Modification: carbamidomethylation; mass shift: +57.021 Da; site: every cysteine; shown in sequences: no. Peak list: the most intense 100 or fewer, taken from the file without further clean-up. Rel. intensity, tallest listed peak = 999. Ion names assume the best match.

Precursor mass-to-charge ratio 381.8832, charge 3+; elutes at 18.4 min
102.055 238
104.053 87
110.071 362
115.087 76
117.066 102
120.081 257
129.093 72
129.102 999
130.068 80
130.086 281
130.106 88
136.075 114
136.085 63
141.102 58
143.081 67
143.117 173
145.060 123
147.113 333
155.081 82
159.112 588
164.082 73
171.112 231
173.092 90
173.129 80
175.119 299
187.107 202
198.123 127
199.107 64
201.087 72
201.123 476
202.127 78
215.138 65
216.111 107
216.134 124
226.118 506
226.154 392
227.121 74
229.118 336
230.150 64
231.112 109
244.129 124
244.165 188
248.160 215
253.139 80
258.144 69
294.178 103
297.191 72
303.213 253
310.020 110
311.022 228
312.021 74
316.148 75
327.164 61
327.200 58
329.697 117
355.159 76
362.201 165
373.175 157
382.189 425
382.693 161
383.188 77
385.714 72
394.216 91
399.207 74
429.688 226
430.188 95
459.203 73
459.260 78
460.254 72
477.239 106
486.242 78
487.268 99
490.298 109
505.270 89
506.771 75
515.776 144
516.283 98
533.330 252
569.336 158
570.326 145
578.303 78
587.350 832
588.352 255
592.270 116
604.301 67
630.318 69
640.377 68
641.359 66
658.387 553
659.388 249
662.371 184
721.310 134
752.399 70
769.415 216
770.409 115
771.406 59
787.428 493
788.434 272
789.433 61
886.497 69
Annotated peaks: immonium E at 102.06, y1-H2O at 129.10, y1-NH3 at 130.09, y1-H2O isotope at 130.11, a2 at 143.12, y1 at 147.11, b2 at 171.11, y3-NH3++ at 173.09, a3 at 230.15, y2-NH3 at 244.13, b3 at 258.14, y5++ at 294.18, internal APK at 297.19, internal SVE at 316.15, internal PKT at 327.20, y6++ at 329.70, y3 at 362.20, y7++ at 394.22, y9++ at 487.27, y4 at 490.30, y10-H2O++ at 506.77, y10++ at 515.78, y10++ isotope at 516.28, y5-H2O at 569.34, y5-NH3 at 570.33, y5 at 587.35, y5 isotope at 588.35, y6-H2O at 640.38, y6-NH3 at 641.36, y6 at 658.39, y6 isotope at 659.39, y7-H2O at 769.42, y7 at 787.43, y7 isotope at 788.43, y7 2nd isotope at 789.43, y8 at 886.50
Best hit: LGSVEAPKTNK
Confidence: high
Runners-up: none found
Mods: none
Formula: C49H86N14O17
Bond coverage: 9 of 10
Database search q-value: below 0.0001
Protein: 28S rRNA (cytosine(4447)-C(5))-methyltransferase (NOP2, P46087)
Species: Homo sapiens
Precursor neutral mass: 1142.628 Da

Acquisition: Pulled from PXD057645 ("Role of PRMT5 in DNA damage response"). The specimen is from Homo sapiens. Experimental condition: treatment: untreated. The peptides come from proteins digested with trypsin. Instrument used: Orbitrap Exploris 240. Fragmentation used: HCD.